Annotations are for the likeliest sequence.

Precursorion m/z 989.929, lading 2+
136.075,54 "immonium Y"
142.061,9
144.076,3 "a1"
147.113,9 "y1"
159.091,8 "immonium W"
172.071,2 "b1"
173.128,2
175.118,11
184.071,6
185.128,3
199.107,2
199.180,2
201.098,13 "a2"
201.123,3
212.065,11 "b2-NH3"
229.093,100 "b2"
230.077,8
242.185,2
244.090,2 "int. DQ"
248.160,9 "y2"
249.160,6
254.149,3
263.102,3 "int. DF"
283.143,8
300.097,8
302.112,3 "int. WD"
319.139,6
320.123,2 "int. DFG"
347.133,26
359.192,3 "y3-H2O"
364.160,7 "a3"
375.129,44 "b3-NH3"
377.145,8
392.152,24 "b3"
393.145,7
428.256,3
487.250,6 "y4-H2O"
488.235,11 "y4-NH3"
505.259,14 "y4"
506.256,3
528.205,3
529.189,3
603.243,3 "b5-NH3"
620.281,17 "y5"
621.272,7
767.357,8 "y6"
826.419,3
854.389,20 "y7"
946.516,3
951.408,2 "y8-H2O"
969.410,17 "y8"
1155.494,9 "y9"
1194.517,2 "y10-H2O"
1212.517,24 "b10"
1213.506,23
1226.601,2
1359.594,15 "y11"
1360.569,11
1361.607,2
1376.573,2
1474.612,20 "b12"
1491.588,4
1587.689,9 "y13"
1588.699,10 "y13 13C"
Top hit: [Carbamidomethyl]-NGYIDFGWDSFDQETK - 0.75

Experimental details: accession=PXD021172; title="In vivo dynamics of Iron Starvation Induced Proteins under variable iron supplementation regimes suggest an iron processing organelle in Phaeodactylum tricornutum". The specimen is from Phaeodactylum tricornutum. Sample details: material: cells. Proteins were digested with trypsin. Analysis was carried out on Q Exactive Plus.